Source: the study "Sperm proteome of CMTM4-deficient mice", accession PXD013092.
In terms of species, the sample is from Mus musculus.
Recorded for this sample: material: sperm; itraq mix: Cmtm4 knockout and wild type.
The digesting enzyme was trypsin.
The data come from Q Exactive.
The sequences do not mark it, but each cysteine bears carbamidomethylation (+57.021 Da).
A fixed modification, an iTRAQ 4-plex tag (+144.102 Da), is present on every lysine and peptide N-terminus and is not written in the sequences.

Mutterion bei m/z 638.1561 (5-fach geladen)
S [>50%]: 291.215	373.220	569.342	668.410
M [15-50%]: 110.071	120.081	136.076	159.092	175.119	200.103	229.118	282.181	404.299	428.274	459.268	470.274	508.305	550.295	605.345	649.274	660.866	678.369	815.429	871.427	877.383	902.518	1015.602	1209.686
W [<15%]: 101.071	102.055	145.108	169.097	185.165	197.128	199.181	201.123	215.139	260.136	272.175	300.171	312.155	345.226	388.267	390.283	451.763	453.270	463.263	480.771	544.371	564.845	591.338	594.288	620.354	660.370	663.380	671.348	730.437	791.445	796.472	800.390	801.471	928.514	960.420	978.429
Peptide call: DIPVVIDADGLWLVAQQPALIHSYHK
Confidence: highly likely
Modified residues: only the fixed ones; Monoisotopic mass: 3185.7481 Da; Share of listed intensity explained: 59%; Cleavages seen: 12 of 25; Protein match: ATP-dependent (S)-NAD(P)H-hydrate dehydratase (Naxd, Q9CZ42); Position in protein: 171-196; Species: Mus musculus; Observed mass: 3185.744 Da; Residues whose order the peaks leave open: I6-Q17, P18-L20
Identified fragments:
- 291.215: y_1
- 569.342: b_4
- 668.410: b_5
- 373.220: b_2
- 159.092: imm(W)
- 815.429: y_5
- 1209.686: y_9
- 136.076: imm(Y)
- 605.345: y_9^2
- 678.369: y_4
- 470.274: b_3
- 428.274: y_2
- 110.071: imm(H)
- 660.866: y_10-NH3^2
- 200.103: internal-AQ
- 282.181: internal-PAL
- 229.118: internal-ID
- 272.175: internal-LW-CO
- 260.136: b_1
- 145.108: whole tag
- 591.338: y_3
- 300.171: internal-LW
- 201.123: internal-ID-CO
- 345.226: a_2
- 928.514: y_6
- 169.097: internal-PA
- 101.071: imm(Q)
- 197.128: internal-PV